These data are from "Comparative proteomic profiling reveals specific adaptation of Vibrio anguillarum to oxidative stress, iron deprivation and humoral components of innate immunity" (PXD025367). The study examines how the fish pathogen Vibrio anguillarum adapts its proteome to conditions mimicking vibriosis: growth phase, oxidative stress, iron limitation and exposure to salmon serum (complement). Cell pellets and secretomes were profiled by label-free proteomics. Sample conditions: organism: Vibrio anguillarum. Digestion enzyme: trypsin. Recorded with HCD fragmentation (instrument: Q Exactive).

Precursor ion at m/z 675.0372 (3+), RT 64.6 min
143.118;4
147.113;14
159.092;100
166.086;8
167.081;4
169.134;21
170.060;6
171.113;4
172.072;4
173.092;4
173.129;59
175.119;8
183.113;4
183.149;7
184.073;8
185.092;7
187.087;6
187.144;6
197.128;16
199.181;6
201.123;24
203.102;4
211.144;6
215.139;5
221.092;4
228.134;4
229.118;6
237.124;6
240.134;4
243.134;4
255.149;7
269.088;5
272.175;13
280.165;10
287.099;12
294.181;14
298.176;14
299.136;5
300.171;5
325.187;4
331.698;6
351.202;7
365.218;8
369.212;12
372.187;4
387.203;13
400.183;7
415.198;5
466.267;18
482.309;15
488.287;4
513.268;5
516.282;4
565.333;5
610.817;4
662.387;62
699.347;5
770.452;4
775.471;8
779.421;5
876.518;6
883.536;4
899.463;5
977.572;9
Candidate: SLWLDGNLFTTLPVTAFK [high, 99%]
Theoretical neutral mass: 2022.0826 Da; Bond coverage: 12 of 17; Observed mass: 2022.090 Da
Identified fragments:
- y1, 147.113
- y2, 294.181
- y3, 365.218
- y3++, 183.113
- y4, 466.267
- y5, 565.333
- y6, 662.387
- y6++, 331.698
- y7, 775.471
- y8, 876.518
- y9, 977.572
- b2, 201.123
- b3, 387.203
- b8, 899.463
- a2, 173.129
- int PV-CO, 169.134
- int GN, 172.072
- int TA, 173.092
- int LP-CO, 183.149
- int TT-H2O, 185.092
- int TL-CO, 187.144
- int PV, 197.128
- int TT, 203.102
- int LP, 211.144
- int TL, 215.139
- int NL, 228.134
- int LD, 229.118
- int LW-CO, 272.175
- int PVT-H2O, 280.165
- int DGN, 287.099
- int PVT, 298.176
- int LW, 300.171
- int PVTA, 369.212
- int LDGN, 400.183
- int WLD, 415.198
- int PVTAF, 516.282
- Imm-W, 159.092